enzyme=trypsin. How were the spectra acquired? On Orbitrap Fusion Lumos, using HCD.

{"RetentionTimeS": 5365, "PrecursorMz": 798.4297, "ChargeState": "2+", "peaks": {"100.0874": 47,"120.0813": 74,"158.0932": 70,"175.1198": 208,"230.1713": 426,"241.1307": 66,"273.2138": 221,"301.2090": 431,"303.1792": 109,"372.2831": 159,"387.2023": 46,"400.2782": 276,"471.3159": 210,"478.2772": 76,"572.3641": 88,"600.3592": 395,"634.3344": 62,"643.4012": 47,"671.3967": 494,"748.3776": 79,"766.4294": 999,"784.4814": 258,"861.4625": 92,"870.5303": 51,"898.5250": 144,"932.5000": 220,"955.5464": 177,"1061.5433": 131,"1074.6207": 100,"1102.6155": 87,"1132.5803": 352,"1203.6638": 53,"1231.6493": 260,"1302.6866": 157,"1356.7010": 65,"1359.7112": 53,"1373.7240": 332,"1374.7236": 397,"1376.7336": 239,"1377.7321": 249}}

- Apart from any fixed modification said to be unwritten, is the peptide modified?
  Modified: yes (a TMT 6/10/11-plex tag on the N-terminus and oxidation on M12).

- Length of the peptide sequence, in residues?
  It has 13 residues.

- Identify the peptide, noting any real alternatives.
  (+229.16)-AVAEALNGFTAM(+15.99)R [confident]

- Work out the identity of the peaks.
  - F immonium, 120.0813
- y1-NH3, 158.0932
- y1, 175.1198
- cleaved tag, 230.1713
- a1, 273.2138
- b1, 301.2090
- a2, 372.2831
- b2, 400.2782
- b3, 471.3159
- a4, 572.3641
- b4, 600.3592
- y6-CH4SO, 634.3344
- a5, 643.4012
- b5, 671.3967
- y7-CH4SO, 748.3776
- prec-CH4SO++, 766.4294
- b6, 784.4814
- y8-CH4SO, 861.4625
- a7, 870.5303
- b7, 898.5250
- y9-CH4SO, 932.5000
- b8, 955.5464
- y10-CH4SO, 1061.5433
- a9, 1074.6207
- b9, 1102.6155
- y11-CH4SO, 1132.5803
- b10, 1203.6638
- y12-CH4SO, 1231.6493

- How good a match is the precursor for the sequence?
  Calculated m/z 798.4243 implies an error of +6.8 ppm.